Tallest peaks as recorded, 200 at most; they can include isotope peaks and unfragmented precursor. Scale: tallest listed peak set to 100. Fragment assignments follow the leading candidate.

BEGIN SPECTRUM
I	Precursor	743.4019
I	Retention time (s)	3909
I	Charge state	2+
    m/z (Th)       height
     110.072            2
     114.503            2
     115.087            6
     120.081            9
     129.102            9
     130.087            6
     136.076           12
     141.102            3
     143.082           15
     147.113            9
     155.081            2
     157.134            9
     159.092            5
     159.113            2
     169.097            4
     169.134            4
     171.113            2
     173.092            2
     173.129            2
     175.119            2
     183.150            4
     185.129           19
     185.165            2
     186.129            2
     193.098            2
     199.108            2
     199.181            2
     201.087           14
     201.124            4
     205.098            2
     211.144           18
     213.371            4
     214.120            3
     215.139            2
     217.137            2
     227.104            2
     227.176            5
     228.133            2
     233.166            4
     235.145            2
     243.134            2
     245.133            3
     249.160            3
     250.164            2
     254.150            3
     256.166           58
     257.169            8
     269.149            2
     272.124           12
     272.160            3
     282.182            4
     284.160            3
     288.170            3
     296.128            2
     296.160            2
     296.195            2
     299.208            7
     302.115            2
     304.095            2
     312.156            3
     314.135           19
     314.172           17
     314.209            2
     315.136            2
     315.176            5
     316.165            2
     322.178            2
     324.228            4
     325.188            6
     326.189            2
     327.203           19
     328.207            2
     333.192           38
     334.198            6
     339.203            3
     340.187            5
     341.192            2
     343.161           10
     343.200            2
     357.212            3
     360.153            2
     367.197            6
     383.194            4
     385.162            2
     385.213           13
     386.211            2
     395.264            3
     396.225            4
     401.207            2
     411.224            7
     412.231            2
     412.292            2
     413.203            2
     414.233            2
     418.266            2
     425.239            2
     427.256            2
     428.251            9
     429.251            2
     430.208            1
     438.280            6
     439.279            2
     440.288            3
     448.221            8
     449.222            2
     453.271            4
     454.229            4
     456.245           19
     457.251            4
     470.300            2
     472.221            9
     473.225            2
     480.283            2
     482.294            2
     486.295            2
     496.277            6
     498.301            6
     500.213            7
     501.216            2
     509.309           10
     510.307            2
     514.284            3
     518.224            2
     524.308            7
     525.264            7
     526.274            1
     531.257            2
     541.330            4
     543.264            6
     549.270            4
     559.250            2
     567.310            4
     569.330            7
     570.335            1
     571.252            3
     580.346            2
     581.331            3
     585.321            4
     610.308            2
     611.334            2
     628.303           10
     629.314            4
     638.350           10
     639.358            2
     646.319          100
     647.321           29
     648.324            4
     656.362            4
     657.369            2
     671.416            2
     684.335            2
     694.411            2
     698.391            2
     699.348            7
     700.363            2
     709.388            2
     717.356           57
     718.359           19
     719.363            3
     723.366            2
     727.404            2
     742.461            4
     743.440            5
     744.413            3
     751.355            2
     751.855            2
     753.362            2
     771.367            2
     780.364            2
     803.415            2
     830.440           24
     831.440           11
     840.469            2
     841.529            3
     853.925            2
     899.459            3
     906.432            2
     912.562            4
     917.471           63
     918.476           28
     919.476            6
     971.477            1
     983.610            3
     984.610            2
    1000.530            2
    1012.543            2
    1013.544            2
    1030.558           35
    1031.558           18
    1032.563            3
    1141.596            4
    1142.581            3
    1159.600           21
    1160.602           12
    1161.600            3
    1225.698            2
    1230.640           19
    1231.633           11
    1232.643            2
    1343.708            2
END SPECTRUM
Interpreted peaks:
115.087 → a2
129.102 → y1-H2O
130.087 → y1-NH3
141.102 → internal AP-CO
143.082 → b2
147.113 → y1
157.134 → internal AL-CO
159.092 → imm. W
169.097 → internal AP
171.113 → internal PT-CO
173.092 → internal AE-CO
173.129 → internal LS-CO
185.129 → internal AL
199.108 → internal PT
201.087 → internal AE
201.124 → internal LS
215.139 → internal EL-CO
243.134 → internal EL
254.150 → internal SLA-H2O
256.166 → b3
257.169 → b3 iso1
272.160 → internal SLA
282.182 → internal LAP
296.160 → internal LAE-H2O
296.195 → internal LSL-H2O
299.208 → a4
302.115 → internal DW
314.135 → internal PTD
314.172 → internal LAE
314.209 → internal LSL
315.136 → internal PTD iso1
315.176 → internal LAE iso1
316.165 → y2-NH3
327.203 → b4
328.207 → b4 iso1
333.192 → y2
334.198 → y2 iso1
427.256 → internal LAEL
428.251 → a5
429.251 → a5 iso1
430.208 → y3-H2O
448.221 → y3
449.222 → y3 iso1
456.245 → b5
457.251 → b5 iso1
500.213 → internal PTDW
501.216 → internal PTDW iso1
531.257 → y4-H2O
549.270 → y4
569.330 → b6
570.335 → b6 iso1
638.350 → b7-H2O
639.358 → b7-H2O iso1
646.319 → y5
647.321 → y5 iso1
648.324 → y5 iso2
656.362 → b7
657.369 → b7 iso1
699.348 → y6-H2O
717.356 → y6
718.359 → y6 iso1
719.363 → y6 iso2
830.440 → y7
831.440 → y7 iso1
899.459 → y8-H2O
917.471 → y8
918.476 → y8 iso1
919.476 → y8 iso2
1012.543 → y9-H2O
1013.544 → y9-H2O iso1
1030.558 → y9
1031.558 → y9 iso1
1032.563 → y9 iso2
1141.596 → y10-H2O
1142.581 → y10-NH3
1159.600 → y10
1160.602 → y10 iso1
1161.600 → y10 iso2
1230.640 → y11
Call: AALAELSLAPTDWK (prob. 99%)
Mass error: +1.2 ppm; Explained intensity: 68%; Stretches of unproven order: none

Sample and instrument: The sample was taken from Maribacter sp. MAR_2009_72. Sample details: strain: MAR_2009_72 (DSM 29384); material: cells; medium: HaHa_100V with 0.3 g/L casamino acids; treatment: galactose; dose: 2 g/L; time: harvest at OD600 0.25. Protease for the digest: trypsin. The spectra come from Q Exactive HF, and fragmentation was by HCD.